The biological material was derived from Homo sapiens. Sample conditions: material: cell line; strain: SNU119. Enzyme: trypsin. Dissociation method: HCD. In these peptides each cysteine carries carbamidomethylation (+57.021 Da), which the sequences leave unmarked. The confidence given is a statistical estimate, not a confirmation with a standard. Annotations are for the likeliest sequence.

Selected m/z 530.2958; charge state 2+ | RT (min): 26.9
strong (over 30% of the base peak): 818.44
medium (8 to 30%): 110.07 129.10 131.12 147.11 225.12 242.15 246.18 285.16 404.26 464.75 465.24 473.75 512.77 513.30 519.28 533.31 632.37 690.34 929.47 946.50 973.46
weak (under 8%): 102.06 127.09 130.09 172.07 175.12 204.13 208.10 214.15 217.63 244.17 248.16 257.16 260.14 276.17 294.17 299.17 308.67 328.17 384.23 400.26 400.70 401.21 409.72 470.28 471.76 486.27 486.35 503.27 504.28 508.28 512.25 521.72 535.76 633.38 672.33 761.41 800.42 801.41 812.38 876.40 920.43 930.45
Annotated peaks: y1 +K (147.11), y3 +TR (404.26), y4 +E (533.31), y5 +V (632.37), y6 +E (761.41), y7 +G (818.44), y7²⁺ (409.72), y8 +Q (946.50), y8²⁺ (473.75), b2 +IQ (242.15), b3 +G (299.17), y1-H2O (129.10), y1-NH3 (130.09), y7-H2O (800.42), y7-NH3 (801.41), y8-NH3 (929.47), y8-H2O²⁺ (464.75), y8-NH3²⁺ (465.24), b2-NH3 (225.12), a2 (214.15), internal-VETR (486.27), immonium E (102.06)
Suggested sequence: IQGEVETRK - confident
Chemical formula: C44H78N14O16
Calculated monoisotopic mass: 1058.5720 Da
Precursor mass error: +4.7 ppm
Share of listed intensity explained: 56%
Bonds covered: 7 of 8
Protein: Nuclear envelope integral membrane protein 1 (NEMP1, O14524)
Observed mass: 1058.577 Da
Residues the ladder does not order: T7-R8